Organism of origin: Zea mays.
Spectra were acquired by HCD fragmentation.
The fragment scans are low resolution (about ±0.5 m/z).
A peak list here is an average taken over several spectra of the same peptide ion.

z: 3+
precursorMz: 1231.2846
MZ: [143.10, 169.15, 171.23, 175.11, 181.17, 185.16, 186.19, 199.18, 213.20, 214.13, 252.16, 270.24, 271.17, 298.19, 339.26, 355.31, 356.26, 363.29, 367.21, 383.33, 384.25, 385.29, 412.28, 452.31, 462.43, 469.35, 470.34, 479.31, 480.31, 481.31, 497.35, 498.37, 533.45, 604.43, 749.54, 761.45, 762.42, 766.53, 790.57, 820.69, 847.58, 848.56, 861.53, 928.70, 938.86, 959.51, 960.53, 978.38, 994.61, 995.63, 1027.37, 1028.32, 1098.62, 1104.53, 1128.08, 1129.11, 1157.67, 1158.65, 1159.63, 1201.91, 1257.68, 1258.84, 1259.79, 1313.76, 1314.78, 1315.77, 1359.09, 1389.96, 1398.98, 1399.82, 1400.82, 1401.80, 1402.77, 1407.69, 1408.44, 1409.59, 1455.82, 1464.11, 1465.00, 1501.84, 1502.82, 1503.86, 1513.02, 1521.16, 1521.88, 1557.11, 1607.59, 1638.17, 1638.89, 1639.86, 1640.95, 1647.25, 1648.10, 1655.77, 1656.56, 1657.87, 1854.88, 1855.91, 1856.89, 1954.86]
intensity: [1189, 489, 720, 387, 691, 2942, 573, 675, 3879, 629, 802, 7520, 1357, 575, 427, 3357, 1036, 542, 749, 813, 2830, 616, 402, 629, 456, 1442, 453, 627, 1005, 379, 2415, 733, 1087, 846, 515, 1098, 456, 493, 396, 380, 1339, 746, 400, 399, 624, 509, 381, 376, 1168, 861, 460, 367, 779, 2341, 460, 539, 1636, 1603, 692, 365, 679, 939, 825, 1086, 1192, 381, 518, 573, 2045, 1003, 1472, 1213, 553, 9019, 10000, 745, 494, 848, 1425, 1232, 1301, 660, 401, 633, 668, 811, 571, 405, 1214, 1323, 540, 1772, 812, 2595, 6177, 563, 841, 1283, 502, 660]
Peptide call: VLGIPTANLPAENFSDVVSEHTSGVYFGWAGLSTR
P(correct): 99%
PTMs: none; Elemental formula: C167H251N43O52; Theoretical neutral mass: 3690.8318 Da; Order not fixed by the main ion series: V1-L2, T6-N8, L9-E12, S15-V18, S19-E20, G24-V25, G31-L32, S33-T34
Marked peaks: 175.11 (y1), 185.16 (a2), 213.20 (b2), 252.16 (b3-H2O), 270.24 (b3), 355.31 (a4), 363.29 (y3), 383.33 (b4), 462.43 (b5-H2O), 480.31 (b5), 481.31 (b5 iso1), 533.45 (y5), 604.43 (y6), 749.54 (b8-NH3), 766.53 (b8), 790.57 (y7), 847.58 (y8), 848.56 (y8 iso1), 994.61 (y9), 995.63 (y9 iso1), 1128.08 (y21 2+), 1157.67 (y10), 1201.91 (y22 2+), 1258.84 (y23 2+), 1313.76 (y12), 1400.82 (y13), 1401.80 (y13 iso1), 1464.11 (y27 2+), 1501.84 (y14), 1502.82 (y14 iso1), 1638.89 (y15), 1655.77 (y31 2+), 1656.56 (b32-H2O 2+), 1854.88 (y17)